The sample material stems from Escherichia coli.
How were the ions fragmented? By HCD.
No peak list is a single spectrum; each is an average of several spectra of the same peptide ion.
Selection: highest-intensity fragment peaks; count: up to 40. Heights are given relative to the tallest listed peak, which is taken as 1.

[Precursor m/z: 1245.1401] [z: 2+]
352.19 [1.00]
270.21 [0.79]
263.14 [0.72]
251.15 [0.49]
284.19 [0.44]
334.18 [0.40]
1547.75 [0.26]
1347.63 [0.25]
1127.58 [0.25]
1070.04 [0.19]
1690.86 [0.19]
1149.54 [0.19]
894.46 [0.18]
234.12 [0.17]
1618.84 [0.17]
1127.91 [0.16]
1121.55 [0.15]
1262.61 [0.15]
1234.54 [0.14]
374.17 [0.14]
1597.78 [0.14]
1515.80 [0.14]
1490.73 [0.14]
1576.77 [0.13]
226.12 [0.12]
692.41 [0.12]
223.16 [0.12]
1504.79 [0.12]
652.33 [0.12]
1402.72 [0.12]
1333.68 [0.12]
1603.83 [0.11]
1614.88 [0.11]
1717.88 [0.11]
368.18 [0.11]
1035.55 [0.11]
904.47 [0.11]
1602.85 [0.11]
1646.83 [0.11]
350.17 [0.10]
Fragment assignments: 1149.54 [y11], 1262.61 [y12 +I], 1490.73 [y14 +EV], 1547.75 [y15 +G], 1646.83 [y16 +V], 1717.88 [y17 +A]
Candidate peptides:
* LGKDASSIAVGEVISAVDESVDATR (90%)
Modified residues: none
Chemical formula: C104H177N29O41
Matched intensity: 11%
Backbone bonds with an ion: 6 of 24
From protein: HTH-type transcriptional regulator IscR (iscR, P0AGK8)
Species: Escherichia coli
Residues whose order the peaks leave open: L1-I8, E12-V13, S15-R25